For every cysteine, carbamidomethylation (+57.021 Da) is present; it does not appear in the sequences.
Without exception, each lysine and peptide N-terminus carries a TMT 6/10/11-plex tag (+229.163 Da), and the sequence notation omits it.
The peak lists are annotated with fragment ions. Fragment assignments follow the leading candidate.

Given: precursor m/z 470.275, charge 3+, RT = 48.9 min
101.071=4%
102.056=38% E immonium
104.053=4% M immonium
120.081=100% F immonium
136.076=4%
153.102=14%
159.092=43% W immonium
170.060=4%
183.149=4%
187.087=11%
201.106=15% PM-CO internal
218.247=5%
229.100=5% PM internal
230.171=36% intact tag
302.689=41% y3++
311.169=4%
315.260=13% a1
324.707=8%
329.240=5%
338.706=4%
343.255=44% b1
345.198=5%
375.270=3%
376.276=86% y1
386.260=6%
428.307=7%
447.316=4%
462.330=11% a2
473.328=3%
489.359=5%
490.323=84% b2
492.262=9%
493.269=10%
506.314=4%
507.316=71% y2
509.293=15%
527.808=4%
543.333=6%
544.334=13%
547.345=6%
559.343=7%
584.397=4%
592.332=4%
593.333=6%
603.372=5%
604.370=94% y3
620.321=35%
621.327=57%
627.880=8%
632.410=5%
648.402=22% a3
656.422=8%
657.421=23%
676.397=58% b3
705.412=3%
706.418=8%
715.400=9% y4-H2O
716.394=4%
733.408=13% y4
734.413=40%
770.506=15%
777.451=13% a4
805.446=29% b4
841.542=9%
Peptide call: LFWEPMK - high, 99%
Mods: only the fixed ones; Calculated mass: 1407.7990 Da; Bonds covered: 6 of 6; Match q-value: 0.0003

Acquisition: Biological source: Rattus norvegicus. Experimental condition: material: adenohypophysis; multiplexed conditions: negative control and GnRH (gonadorelin) treated. Protein digestion was performed with trypsin. Instrument = Q Exactive HF; fragmentation = HCD.